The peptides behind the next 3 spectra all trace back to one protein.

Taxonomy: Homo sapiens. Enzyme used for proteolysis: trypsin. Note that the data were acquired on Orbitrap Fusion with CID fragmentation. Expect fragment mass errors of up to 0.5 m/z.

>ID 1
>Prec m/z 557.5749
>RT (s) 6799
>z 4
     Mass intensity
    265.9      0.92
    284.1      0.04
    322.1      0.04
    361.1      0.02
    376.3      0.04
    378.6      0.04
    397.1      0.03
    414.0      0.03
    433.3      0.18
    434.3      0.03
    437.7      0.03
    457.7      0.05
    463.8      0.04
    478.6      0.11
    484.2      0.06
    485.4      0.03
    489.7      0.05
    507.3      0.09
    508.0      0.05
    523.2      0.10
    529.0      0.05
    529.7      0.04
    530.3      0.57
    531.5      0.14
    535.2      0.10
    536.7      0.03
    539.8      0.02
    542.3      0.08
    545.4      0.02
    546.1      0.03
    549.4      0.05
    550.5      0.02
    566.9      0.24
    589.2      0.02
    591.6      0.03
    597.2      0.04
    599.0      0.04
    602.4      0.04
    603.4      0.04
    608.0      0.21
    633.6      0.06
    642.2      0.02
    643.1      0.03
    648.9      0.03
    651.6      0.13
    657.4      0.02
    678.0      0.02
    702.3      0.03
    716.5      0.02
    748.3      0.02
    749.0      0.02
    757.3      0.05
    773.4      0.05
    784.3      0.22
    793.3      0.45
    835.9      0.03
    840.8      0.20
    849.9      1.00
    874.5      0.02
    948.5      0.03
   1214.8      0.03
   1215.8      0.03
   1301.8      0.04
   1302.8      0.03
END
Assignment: (+229.16)-DIMLATGK(+42.01)LSPDAIPGK(+229.16) 99%
What each peak is: y3++ (265.9), y1 (376.3), y2 (433.3), y2 13C (434.3), y8++ (507.3), y3 (530.3), y3 13C (531.5), b3 (589.2), b9++ (608.0), y10++ (648.9), b10++ (651.6), b4 (702.3), b5 (773.4), b13-H2O++ or b13-NH3++ (784.3), b13++ (793.3), b14-H2O++ or b14-NH3++ (840.8), b14++ (849.9), b6 (874.5), b9 (1214.8), b9 13C (1215.8), b10 (1301.8), b10 13C (1302.8)

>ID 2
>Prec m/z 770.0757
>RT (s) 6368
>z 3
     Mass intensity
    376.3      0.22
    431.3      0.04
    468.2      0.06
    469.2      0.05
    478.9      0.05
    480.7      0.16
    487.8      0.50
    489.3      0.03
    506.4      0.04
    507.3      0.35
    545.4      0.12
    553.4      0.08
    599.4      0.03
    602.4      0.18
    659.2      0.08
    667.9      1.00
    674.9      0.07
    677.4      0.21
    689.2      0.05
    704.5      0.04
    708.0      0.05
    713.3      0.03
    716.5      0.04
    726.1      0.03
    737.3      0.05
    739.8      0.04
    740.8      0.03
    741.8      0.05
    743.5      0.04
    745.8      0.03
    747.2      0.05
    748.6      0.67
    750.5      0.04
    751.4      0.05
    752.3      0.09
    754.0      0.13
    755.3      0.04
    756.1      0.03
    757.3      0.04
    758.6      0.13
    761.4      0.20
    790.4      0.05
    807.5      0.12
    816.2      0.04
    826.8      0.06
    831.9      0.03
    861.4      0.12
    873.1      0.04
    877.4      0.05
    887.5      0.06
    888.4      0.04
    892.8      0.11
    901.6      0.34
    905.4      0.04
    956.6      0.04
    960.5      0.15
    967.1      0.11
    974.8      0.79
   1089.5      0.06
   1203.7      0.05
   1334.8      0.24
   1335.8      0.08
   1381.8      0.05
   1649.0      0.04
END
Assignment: (+229.16)-AC(+57.02)LDTAVENMPSLK(+42.01)MK(+229.16) 99%
What each peak is: y1 (376.3), b7++ (480.7), y6++ (487.8), y2-H2O (489.3), y2 (507.3), b8++ (545.4), y7++ (553.4), b9++ (602.4), b10++ (667.9), y9++ (674.9), y3 (677.4), b11++ (716.5), b13-H2O++ (807.5), b6 (861.4), y5 (877.4), b14-H2O++ or b14-NH3++ (892.8), b14++ (901.6), y6-H2O (956.6), b7 (960.5), b15++ (967.1), y6 (974.8), b8 (1089.5), b9 (1203.7), b10 (1334.8), b10 13C (1335.8)

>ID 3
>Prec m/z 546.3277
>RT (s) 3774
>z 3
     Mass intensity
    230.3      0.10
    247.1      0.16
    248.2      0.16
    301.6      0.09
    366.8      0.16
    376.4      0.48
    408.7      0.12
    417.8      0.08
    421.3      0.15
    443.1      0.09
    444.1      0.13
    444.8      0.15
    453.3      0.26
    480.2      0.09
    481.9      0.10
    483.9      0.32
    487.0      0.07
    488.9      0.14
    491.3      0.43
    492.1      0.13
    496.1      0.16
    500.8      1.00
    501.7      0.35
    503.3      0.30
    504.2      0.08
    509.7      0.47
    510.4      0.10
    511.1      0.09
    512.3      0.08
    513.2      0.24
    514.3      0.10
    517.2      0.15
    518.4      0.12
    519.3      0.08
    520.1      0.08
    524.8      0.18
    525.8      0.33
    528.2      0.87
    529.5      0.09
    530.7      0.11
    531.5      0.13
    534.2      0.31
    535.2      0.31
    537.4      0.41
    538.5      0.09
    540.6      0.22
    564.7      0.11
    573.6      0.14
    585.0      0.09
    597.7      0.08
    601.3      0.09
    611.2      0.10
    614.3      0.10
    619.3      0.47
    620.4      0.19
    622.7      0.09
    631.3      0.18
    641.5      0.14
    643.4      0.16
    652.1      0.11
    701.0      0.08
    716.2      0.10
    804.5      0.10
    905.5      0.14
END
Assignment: (+229.16)-QK(+42.01)LYTLQDK(+229.16) 99%
What each peak is: y4++ (366.8), y1 (376.4), b5++ (453.3), y2 (491.3), y2 13C (492.1), b6-H2O++ (500.8), b6++ (509.7), b2 (528.2), p-H2O+++ (540.6), y3-H2O (601.3), y3 (619.3), y3 13C (620.4), b3 (641.5), b4 (804.5), b5 (905.5)

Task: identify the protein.
Fatty acid synthase (FASN, P49327).